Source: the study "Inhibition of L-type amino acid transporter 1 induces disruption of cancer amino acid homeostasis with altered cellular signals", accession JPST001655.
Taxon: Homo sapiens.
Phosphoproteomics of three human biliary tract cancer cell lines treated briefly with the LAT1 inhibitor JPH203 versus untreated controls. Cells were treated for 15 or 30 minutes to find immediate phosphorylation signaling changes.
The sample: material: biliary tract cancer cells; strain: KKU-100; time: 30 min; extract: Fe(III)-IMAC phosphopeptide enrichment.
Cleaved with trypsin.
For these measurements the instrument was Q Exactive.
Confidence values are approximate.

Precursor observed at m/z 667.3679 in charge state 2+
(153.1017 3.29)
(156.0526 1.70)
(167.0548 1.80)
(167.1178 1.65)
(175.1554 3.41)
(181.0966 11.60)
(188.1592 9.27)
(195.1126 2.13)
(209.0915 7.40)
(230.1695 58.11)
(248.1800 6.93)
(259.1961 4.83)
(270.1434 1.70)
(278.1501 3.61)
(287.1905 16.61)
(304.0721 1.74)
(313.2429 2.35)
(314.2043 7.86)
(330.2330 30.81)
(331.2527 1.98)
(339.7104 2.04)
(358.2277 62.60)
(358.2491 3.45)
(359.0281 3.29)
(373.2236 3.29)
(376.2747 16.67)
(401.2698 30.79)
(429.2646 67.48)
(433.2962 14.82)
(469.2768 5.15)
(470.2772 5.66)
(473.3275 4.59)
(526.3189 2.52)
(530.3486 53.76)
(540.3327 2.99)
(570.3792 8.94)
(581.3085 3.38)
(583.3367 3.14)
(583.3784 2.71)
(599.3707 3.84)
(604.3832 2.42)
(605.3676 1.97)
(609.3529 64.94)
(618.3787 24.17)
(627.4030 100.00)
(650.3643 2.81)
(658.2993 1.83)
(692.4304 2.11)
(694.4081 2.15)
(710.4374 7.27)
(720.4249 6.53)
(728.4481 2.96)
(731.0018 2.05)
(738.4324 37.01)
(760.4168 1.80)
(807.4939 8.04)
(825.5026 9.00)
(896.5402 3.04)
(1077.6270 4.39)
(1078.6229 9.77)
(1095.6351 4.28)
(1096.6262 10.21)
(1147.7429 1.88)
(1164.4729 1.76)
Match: [TMT6plex]-GAAPT[Phospho]PPGK[TMT6plex], 99%
Chemical formula: C51[13C]8H99N12[15N]2O18P
Theoretical neutral mass: 1332.7208 Da
Matched intensity: 73%
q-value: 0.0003
From protein: Treacle protein (TCOF1, Q13428)
Measured neutral mass: 1332.721 Da
Assignments: 167.1178 internal PP-CO, 195.1126 internal PP, 230.1695 cleaved tag, 259.1961 a1, 287.1905 b1, 314.2043 y4²⁺, 330.2330 a2, 358.2277 b2, 376.2747 y1, 401.2698 a3, 429.2646 b3, 433.2962 y2, 526.3189 b4, 530.3486 y3, 609.3529 b5-H3PO4, 618.3787 prec-H3PO4²⁺, 627.4030 y4, 710.4374 y5-H3PO4, 807.4939 y6-H3PO4